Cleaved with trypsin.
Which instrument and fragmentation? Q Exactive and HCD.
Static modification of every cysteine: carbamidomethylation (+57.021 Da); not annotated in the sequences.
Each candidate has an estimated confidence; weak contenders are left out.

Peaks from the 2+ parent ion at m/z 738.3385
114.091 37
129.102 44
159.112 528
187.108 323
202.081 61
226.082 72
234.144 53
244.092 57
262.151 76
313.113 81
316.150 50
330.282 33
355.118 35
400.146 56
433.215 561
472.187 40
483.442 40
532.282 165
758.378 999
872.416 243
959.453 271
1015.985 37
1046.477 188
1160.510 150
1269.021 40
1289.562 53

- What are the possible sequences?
  1. SVENSSNPEVGNSR: 99%

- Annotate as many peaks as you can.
  - y7, 758.378
- y4, 433.215
- a2, 159.112
- b2, 187.108
- y9, 959.453
- y8, 872.416
- y10, 1046.477
- y5, 532.282
- y2, 262.151
- internal EN-H2O, 226.082
- internal NS, 202.081
- internal EN, 244.092
- y12, 1289.562
- b3, 316.150

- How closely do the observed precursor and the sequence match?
  Error in ppm: -1.6 (calculated m/z 738.3397).

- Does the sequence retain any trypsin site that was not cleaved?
  None.

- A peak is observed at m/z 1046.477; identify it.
  Ion: y10. m/z: 1046.477. Corresponds to the last 10 residues (SSNPEVGNSR), charge 1+.